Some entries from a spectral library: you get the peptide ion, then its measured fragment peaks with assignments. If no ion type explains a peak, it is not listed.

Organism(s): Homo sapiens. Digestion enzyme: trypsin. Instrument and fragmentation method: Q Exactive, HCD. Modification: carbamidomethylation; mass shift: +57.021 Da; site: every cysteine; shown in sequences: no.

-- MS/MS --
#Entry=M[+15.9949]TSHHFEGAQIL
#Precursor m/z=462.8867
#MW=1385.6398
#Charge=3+
101.071 ... 78 <Imm-Q>
102.055 ... 33 <Imm-E>
110.071 ... 100 <Imm-H>
120.081 ... 71 <Imm-F>
132.101 ... 90 <y1>
249.091 ... 12 <b2>
443.678 ... 21 <b7++>
472.187 ... 78 <b8++>
507.706 ... 49 <b9++>
571.736 ... 21 <b10++>
610.236 ... 20 <b5>
Confidence in the match: 99%

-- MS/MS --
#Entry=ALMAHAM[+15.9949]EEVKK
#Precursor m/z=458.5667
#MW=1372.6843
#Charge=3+
102.055 ... 5 <Imm-E>
104.053 ... 7 <Imm-M>
110.071 ... 29 <Imm-H>
129.102 ... 62 <y1-H2O>
130.086 ... 12 <y1-NH3>
147.112 ... 29 <y1>
157.133 ... 100 <a2>
185.128 ... 25 <b2>
209.103 ... 10 <int. AH>
275.207 ... 11 <y2>
340.143 ... 10 <int. MAH>
374.274 ... 7 <y3>
462.248 ... 9 <y8-CH4SO++>
494.249 ... 30 <y8++>
529.764 ... 14 <y9++>
595.288 ... 59 <y10++>
651.828 ... 9 <y11++>
779.395 ... 5 <y6>
786.430 ... 10 <y7-CH4SO>
Confidence in the match: 99%